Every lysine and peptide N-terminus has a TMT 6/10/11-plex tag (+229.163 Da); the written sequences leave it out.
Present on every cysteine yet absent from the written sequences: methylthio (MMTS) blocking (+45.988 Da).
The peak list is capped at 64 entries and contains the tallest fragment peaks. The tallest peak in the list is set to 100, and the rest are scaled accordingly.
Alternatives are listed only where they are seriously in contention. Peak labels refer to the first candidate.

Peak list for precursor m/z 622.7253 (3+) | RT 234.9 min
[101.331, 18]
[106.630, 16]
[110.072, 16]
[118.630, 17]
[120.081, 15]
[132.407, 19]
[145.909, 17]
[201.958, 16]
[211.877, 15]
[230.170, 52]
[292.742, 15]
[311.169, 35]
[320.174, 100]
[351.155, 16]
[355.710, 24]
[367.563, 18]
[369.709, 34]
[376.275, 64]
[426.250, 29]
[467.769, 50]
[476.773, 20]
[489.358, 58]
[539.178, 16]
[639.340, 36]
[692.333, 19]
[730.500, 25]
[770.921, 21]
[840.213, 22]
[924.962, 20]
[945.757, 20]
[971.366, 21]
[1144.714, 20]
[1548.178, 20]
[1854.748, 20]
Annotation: y1 +K 376.28, y2 +L 489.36, y5 +GAI 730.50, b4 639.34, b4++ 320.17, b5++ +V 369.71, b6++ +L 426.25, b7++ +T 476.77, b4-H2O++ 311.17, b7-H2O++ 467.77, imm(H) 110.07, cleaved tag 230.17
Potential peptides: {"HGNTVLTALGAILK": "99%"}
Error: +2.0 ppm
Intensity explained: 56%
Bond coverage: 7 of 13
Protein match: Myoglobin (MB, P02170)
Residues: 65-78

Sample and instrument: This sample is of Oryctolagus cuniculus origin. Sample conditions: strain: New Zealand White; material: left ventricular myocardium; tmt channels: daunorubicin-treated and saline control, 3 animals each. The protease here was trypsin. Spectra were acquired by HCD fragmentation; the instrument was Q Exactive.